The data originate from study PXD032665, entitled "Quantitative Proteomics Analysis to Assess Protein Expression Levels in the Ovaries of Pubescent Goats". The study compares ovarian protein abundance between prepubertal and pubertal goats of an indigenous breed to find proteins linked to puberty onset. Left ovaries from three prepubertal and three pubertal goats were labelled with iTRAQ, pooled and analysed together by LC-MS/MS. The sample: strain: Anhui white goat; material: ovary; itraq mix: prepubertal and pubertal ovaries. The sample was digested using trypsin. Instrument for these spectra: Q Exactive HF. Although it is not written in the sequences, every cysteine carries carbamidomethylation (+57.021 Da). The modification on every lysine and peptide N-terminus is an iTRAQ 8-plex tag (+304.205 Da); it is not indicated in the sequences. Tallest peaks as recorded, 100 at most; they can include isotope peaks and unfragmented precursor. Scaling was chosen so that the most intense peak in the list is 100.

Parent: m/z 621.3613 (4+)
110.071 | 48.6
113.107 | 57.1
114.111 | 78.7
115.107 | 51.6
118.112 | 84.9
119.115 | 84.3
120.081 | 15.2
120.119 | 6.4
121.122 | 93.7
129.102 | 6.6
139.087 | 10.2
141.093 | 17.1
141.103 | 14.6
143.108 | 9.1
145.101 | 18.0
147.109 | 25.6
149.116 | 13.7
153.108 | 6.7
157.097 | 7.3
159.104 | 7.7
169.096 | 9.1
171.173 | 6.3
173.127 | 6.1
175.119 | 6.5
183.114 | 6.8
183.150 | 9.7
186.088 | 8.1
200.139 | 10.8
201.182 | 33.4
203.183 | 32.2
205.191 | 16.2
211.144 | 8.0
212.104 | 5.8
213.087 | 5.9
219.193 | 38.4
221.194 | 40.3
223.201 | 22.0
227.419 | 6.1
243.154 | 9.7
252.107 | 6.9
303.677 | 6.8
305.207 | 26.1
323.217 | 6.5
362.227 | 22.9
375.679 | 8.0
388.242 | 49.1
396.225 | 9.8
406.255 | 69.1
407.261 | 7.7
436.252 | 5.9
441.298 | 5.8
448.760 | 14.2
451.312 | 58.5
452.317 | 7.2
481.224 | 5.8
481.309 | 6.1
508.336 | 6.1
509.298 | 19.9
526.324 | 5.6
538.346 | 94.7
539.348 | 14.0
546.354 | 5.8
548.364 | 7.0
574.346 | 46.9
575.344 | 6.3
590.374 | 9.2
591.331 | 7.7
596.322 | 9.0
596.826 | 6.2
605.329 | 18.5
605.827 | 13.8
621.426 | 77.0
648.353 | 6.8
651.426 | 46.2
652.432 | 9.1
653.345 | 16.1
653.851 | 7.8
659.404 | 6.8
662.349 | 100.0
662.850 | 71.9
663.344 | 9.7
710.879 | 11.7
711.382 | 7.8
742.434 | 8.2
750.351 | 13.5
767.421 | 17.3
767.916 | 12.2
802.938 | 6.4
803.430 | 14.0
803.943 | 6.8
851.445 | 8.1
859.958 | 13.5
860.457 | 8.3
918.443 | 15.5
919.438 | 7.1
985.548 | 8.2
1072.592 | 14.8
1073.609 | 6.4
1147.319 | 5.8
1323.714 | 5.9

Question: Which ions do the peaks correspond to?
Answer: imm. H = 110.071; reporter = 113.107; reporter = 114.111; reporter = 115.107; reporter = 118.112; reporter = 119.115; reporter = 120.119; reporter = 121.122; int(PA-CO) = 141.103; int(PA) = 169.096; int(PL-CO) = 183.150; int(AN) = 186.088; int(PL) = 211.144; int(NP) = 212.104; int(HN) = 252.107; int(NPLA) = 396.225; b1 = 406.255; b1 isotope = 407.261; y1 = 451.312; y1 isotope = 452.317; y2 = 538.346; y2 isotope = 539.348; a3 = 546.354; b3 = 574.346; b3 isotope = 575.344; b10-H2O++ = 596.322; b10-H2O++ isotope = 596.826; b10++ = 605.329; b10++ isotope = 605.827; y3 = 651.426; y3 isotope = 652.432; b11-H2O++ = 653.345; b11-H2O++ isotope = 653.851; b11++ = 662.349; b11++ isotope = 662.850; b12++ = 710.879; b12++ isotope = 711.382; b5 = 742.434; b13++ = 767.421; b14++ = 802.938; b15-NH3++ = 851.445; b15++ = 859.958; b15++ isotope = 860.457; b8 = 985.548; b9 = 1072.592; b11 = 1323.714

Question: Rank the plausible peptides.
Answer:
1. TPAPATAASHNPLANILSK | confident

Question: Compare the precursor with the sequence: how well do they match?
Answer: The calculated m/z is 621.3614, so the error is -0.2 ppm.

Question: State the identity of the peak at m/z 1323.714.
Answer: m/z 1323.714 = b11; the first 11 residues (TPAPATAASHN), charge 1+.